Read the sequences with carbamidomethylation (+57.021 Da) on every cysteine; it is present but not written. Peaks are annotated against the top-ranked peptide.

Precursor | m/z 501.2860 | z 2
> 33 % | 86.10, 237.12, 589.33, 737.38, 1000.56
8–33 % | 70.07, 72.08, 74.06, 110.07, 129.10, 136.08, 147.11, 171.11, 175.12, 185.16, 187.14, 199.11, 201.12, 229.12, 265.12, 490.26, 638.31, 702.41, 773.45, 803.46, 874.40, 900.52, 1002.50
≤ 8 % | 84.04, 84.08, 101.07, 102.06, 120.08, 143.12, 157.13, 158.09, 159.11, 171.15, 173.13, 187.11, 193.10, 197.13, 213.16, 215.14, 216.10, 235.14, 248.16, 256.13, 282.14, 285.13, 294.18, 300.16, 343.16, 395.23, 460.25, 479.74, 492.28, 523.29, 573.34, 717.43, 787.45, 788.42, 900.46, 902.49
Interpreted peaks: 175.12 y1+ +R, 460.25 y4+ +VGE, 573.34 y5+ +I, 773.45 y7+ +SI, 902.49 y8+ +E, 229.12 b2+ +VE, 158.09 y1-NH3+, 201.12 a2+, 492.28 precursor-H2O++, 72.08 Imm-V, 84.04 Imm-E-H2O, 86.10 Imm-L/I, 102.06 Imm-E
Call: VESIIVGER (probable, 85%); alternatively something unlisted (unlikely, 15%)
Molecular formula: C43H76N12O15
Mass error: +2.1 ppm
Backbone bonds with an ion: 5 of 8
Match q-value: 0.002
Precursor neutral mass: 1000.557 Da
Order not shown by the fragments: S3-I4, V6-E8

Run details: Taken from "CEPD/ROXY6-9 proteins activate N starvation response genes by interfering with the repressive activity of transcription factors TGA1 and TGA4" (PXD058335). The material is from Arabidopsis thaliana. Proteolytic enzyme: trypsin. The data come from Q Exactive HF. Fragments with a clear isotope pattern were recalculated as singly charged ions.